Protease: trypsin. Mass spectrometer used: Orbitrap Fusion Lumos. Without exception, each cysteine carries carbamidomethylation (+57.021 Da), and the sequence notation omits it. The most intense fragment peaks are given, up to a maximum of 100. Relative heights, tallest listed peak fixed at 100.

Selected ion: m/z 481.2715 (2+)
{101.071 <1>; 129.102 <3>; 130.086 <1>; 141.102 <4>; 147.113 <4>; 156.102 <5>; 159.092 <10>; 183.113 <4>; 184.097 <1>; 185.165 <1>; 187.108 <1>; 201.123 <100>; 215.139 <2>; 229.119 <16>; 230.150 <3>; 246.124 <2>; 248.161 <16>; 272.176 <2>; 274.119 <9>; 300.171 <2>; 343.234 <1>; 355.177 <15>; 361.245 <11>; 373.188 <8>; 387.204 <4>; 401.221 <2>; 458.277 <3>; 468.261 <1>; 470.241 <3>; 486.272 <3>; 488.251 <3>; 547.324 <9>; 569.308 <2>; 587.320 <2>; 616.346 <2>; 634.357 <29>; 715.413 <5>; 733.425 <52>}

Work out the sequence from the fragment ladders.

The uncharged mass of the precursor at m/z 481.2715 (2+) is 960.528 Da.

In the y series, reading runs from the C-terminus and begins at water plus a proton (19.018):
y1 147.113: +128.095 = K
y2 248.161: +101.048 = T
y3 361.245: +113.084 = L/I
y4 547.324: +186.079 = W
y5 634.357: +87.033 = S
y6 733.425: +99.068 = V
Subtracting the last y ion from MH+: 228.11 = a mass that would fit D + L/I, or E + V, or M + P

Reading, N- to C-terminus: [228.11]VSWLTK (unresolved stretches are given as masses). Any L could be I.

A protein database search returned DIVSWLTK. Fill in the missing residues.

228.11: DI, 228.111 by calculation
Its calculated mass is 960.528 Da, and the precursor gives 960.528.

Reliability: confident, 99%
Annotation:
201.123 a2
733.425 y6
634.357 y5
229.119 b2
248.161 y2
355.177 VSW-H2O internal
361.245 y3
159.092 W immonium
274.119 SW internal
547.324 y4
373.188 VSW internal
715.413 y6-H2O
147.113 y1
387.204 SWL internal
486.272 IVSW internal
230.150 y2-H2O
129.102 y1-H2O
488.251 SWLT internal
246.124 SW-CO internal
616.346 y5-H2O
215.139 LT internal
272.176 WL-CO internal
401.221 WLT internal
300.171 WL internal
343.234 y3-H2O
187.108 VS internal
130.086 y1-NH3